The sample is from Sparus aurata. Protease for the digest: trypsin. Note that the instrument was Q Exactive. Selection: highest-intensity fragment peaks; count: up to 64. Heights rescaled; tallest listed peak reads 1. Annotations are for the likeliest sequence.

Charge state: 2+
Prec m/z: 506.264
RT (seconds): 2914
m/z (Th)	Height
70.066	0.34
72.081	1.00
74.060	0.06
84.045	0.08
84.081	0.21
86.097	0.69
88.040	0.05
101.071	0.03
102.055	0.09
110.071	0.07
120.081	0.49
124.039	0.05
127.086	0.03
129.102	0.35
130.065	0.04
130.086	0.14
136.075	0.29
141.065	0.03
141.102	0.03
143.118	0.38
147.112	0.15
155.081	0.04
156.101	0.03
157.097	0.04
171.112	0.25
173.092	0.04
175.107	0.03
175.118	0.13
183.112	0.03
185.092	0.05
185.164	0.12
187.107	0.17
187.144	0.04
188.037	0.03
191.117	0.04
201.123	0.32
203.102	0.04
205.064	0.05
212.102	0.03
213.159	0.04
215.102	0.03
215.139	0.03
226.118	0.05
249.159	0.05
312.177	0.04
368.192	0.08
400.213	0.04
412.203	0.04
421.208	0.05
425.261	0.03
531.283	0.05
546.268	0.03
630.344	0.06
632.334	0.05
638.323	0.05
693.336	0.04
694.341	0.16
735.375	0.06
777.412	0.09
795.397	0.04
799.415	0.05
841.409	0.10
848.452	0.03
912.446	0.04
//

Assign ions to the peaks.
72.081 (V immonium) | 74.060 (T immonium) | 84.045 (E-H2O immonium) | 84.081 (K-NH3 immonium) | 86.097 (L/I immonium) | 102.055 (E immonium) | 120.081 (F immonium) | 129.102 (y1-H2O) | 130.086 (y1-NH3) | 143.118 (a2) | 147.112 (y1) | 171.112 (b2) | 412.203 (y7-H2O++) | 421.208 (y7++) | 630.344 (y6-CH4SO) | 694.341 (y6) | 777.412 (y7-CH4SO) | 841.409 (y7) | 848.452 (y8-CH4SO) | 912.446 (y8)

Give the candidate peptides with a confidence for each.
VAFGTM(ox)LEK (prob. 99%)